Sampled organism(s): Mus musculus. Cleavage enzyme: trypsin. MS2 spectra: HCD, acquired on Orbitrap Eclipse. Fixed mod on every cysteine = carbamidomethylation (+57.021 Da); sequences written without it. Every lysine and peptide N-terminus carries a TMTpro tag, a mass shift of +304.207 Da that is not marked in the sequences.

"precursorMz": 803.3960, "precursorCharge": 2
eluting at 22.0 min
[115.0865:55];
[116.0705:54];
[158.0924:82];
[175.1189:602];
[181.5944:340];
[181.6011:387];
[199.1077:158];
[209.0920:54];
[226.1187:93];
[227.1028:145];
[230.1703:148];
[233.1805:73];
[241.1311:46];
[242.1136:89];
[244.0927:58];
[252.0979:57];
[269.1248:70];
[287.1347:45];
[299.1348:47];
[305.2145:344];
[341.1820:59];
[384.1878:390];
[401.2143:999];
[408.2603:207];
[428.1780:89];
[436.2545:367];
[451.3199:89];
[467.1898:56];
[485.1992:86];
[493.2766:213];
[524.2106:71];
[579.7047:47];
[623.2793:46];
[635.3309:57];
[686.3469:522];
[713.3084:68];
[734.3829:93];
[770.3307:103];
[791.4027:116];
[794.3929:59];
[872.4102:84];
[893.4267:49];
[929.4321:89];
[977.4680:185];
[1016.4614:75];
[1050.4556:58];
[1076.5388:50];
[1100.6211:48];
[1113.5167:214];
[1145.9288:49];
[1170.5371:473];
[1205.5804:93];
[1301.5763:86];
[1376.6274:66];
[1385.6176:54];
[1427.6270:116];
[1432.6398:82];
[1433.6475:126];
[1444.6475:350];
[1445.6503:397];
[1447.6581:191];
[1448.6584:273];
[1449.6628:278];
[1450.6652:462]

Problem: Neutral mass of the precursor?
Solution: 1604.777 Da, calculated as (m/z − 1.00728) × 2.

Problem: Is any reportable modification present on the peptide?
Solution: No, none to report.

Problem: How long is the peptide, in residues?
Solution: 13 residues long.

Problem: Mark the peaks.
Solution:
158.0924,y1-NH3+
175.1189,y1+
199.1077,int. EP-CO
209.0920,int. EP-H2O
227.1028,int. EP
242.1136,int. GPS
244.0927,int. GGE
287.1347,y2-NH3+
299.1348,int. GPSG
305.2145,cleaved tag
384.1878,y3-NH3+
401.2143,y3+
408.2603,a1+
428.1780,int. PSGGE
436.2545,b1+
485.1992,int. PSGGEG
493.2766,b2+
686.3469,y6+
734.3829,b5+
791.4027,b6+
794.3929,parent-H2O++
872.4102,y8+
929.4321,y9+
977.4680,b8+
1016.4614,y10+
1076.5388,b9+
1113.5167,y11+
1170.5371,y12+
1205.5804,b10+

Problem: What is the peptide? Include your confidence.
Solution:
1. MGPSGGEGVEPER (prob. 99%)

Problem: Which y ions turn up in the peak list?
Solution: y1, y3, y6, y8, y9, y10, y11 and y12.

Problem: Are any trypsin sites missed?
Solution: None were missed.

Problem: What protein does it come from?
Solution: LIM and SH3 domain protein 1 (Lasp1, Q61792), residues 131 to 143.